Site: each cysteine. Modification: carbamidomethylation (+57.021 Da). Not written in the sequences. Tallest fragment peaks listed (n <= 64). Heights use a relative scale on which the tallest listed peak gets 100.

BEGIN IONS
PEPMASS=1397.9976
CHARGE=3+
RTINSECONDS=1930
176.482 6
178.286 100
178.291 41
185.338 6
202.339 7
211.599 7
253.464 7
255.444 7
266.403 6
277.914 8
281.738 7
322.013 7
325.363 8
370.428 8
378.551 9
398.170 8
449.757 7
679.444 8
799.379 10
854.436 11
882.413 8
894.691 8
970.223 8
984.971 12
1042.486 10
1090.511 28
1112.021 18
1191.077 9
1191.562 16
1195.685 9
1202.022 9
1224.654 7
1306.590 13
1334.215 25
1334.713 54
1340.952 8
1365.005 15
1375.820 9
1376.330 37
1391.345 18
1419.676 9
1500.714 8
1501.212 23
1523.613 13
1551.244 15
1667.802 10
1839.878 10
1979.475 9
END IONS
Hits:
* VASGEAGGITQHIGAYHVETEN[Deamidated]GMITFLDTPGHAAFTSM[Oxidation]R selected as M+1: 60%
Annotation: 799.379 y7, 1090.511 y10, 1191.562 y11, 1306.590 y12, 1419.676 y13, 1667.802 y15, 984.971 y18++, 1042.486 y19++, 1340.952 y38+++, 1112.021 b22++, 1500.714 b29++, 1551.244 b30++, 1376.330 p-CH4SO+++, 1501.212 b29++ iso1

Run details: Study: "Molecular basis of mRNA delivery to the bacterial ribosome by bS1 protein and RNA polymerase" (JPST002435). Sample from Escherichia coli. Sample details: fraction: peptide SEC fraction 5. The digest was prepared with trypsin. Acquisition details: instrument Orbitrap Fusion Lumos, fragmentation HCD.